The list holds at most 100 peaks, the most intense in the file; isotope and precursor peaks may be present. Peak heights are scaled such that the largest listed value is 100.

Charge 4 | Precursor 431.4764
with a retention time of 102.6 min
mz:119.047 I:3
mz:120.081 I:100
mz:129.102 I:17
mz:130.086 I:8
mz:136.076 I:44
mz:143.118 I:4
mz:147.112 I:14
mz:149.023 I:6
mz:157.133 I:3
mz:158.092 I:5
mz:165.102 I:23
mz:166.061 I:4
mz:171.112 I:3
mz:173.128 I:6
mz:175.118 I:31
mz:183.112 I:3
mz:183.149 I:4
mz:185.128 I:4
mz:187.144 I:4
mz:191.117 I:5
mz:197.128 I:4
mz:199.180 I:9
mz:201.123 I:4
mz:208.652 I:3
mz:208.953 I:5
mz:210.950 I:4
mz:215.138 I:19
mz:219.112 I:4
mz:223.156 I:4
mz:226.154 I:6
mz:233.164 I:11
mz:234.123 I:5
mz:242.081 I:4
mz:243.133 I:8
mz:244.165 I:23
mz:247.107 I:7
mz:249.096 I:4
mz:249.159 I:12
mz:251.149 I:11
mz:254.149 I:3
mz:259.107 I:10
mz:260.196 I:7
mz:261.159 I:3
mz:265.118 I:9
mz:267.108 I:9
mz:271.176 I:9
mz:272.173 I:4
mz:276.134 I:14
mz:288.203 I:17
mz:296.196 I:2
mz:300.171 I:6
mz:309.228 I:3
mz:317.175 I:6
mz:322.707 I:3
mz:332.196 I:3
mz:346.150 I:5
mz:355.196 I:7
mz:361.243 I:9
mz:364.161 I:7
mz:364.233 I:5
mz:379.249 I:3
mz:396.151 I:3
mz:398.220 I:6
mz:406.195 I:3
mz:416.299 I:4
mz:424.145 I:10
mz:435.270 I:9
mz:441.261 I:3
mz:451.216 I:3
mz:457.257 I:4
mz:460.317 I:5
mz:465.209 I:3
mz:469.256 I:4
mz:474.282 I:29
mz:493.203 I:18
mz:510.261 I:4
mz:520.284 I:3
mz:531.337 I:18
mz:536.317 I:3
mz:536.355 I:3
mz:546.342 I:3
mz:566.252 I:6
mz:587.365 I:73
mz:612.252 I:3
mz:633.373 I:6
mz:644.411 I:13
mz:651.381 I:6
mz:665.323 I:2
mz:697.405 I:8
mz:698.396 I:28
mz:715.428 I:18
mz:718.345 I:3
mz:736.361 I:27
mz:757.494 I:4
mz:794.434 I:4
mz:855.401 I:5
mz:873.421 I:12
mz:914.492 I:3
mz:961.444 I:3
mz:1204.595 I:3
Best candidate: LEYLAFLHPEHEPK (prob. 0.99)
Modified residues: none; Chemical formula: C82H119N19O22; Matched intensity: 37%; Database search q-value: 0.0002; Stretches of unproven order: L1-E2, A5-L7, P9-E10, H11-E12
Fragment matches: imm. F (120.081), y1-H2O (129.102), y1-NH3 (130.086), imm. Y (136.076), y1 (147.112), a2 (215.138), y2-H2O (226.154), b2 (243.133), y2 (244.165), internal LAF (332.196), internal HPE-H2O (346.150), y3-H2O (355.196), internal HPE (364.161), internal EHE (396.151), internal FLH (398.220), b3 (406.195), internal AFLH (469.256), internal PEHE (493.203), y4 (510.261), y6-H2O (718.345), y6 (736.361), y7-H2O (855.401), y7 (873.421), y10 (1204.595)

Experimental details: Organism(s): Schistosoma mansoni. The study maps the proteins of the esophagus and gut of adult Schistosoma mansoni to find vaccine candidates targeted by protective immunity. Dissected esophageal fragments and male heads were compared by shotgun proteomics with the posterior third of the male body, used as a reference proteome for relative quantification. Sample conditions: material: male posterior third (back end); time: adult, 45 days after mouse infection; sex: male. The proteins underwent trypsin digestion.